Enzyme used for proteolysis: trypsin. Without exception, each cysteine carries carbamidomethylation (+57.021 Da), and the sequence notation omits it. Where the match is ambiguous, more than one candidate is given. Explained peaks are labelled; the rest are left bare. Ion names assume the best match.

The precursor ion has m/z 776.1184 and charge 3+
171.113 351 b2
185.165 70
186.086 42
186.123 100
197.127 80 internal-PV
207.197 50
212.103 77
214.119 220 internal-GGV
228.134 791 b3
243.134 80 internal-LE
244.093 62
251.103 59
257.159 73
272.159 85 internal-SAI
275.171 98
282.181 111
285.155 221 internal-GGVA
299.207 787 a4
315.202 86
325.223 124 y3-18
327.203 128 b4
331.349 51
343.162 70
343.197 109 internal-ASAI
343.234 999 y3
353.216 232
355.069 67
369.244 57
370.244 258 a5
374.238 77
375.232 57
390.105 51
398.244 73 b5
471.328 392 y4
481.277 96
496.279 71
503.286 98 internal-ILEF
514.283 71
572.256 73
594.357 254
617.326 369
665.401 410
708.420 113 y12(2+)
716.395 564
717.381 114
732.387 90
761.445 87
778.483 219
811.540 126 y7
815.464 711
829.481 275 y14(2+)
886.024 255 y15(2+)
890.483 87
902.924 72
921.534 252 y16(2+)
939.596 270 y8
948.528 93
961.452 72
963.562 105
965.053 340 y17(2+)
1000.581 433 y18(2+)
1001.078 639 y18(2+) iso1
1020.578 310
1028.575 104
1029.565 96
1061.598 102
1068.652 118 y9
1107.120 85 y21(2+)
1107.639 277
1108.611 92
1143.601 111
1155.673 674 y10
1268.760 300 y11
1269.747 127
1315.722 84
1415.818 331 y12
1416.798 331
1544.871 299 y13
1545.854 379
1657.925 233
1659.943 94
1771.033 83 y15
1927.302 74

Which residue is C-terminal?
Lysine, written K.

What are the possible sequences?
LGGVASAILEFLSEQNILKPVK
P(correct): 0.99

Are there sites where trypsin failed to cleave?
Count: 0.

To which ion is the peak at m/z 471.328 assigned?
m/z 471.328 represents y4, namely the last 4 residues (KPVK), charge 1+.

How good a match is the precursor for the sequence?
That is an error of +1.1 ppm, since the calculated m/z is 776.1175.